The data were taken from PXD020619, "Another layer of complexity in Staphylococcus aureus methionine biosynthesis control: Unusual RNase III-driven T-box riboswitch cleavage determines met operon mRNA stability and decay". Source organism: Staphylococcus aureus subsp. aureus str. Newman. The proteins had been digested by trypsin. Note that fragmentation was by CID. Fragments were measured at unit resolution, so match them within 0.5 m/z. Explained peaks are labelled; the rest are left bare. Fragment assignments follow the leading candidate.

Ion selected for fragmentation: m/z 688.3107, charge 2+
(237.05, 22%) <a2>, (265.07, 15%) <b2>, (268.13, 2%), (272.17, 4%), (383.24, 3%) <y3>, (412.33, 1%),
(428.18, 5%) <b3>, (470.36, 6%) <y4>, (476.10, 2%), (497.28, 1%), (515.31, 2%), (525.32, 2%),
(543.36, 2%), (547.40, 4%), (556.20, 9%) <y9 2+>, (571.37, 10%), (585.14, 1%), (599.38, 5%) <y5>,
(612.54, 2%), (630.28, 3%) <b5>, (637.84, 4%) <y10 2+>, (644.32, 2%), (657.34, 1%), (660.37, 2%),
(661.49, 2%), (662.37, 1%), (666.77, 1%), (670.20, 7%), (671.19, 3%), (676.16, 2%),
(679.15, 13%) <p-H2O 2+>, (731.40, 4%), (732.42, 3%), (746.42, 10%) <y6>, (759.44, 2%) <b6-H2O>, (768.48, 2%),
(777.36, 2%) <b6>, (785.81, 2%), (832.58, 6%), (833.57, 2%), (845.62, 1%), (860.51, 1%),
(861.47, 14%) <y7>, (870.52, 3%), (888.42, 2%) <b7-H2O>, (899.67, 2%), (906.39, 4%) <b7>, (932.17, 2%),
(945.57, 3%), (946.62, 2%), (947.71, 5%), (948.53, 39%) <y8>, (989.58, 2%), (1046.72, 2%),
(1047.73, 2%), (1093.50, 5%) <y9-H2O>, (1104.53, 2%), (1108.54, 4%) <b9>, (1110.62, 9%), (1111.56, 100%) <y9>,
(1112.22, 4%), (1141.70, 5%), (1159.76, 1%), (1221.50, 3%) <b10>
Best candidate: TYYSDFESDIK[+8.0142]
Reliability: very strong, 99%
PTMs: a heavy SILAC label on K11 | Formula: C56[13C]6H86N10[15N]2O23 | Theoretical neutral mass: 1374.6071 Da | Mass error: -0.2 ppm | Intensity explained: 69% | Bond coverage: 10 of 10 | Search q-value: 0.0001 | From protein: Pyruvate carboxylase (pycA, A0A0H3JRU9) | Species: Staphylococcus aureus | Neutral mass: 1374.607 Da | Order taken from the database: none